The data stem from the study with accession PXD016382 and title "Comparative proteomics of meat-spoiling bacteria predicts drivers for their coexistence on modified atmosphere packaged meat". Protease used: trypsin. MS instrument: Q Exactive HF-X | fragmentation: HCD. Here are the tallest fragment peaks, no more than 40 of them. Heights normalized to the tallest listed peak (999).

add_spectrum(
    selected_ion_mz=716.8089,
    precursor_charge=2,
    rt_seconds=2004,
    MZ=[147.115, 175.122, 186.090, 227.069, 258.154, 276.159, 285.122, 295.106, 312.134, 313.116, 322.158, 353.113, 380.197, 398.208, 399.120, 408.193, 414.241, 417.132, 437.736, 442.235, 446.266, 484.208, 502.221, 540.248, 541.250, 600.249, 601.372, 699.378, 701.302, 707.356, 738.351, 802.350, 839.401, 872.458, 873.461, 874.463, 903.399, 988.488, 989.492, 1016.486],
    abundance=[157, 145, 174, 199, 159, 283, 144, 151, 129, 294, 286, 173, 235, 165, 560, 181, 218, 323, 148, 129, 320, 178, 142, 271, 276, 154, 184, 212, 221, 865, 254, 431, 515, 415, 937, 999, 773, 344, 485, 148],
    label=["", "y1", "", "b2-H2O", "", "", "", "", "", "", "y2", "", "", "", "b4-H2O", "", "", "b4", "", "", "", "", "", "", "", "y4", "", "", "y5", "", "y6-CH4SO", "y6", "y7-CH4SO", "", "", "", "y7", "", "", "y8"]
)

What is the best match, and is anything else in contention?
1. EDGDITTTYDM[+15.9949]R, probability 0.99

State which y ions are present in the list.
y1, y2, y4, y5, y6, y7 and y8.

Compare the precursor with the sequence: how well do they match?
Error in ppm: +14.5 (calculated m/z 716.7985).

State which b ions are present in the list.
b4.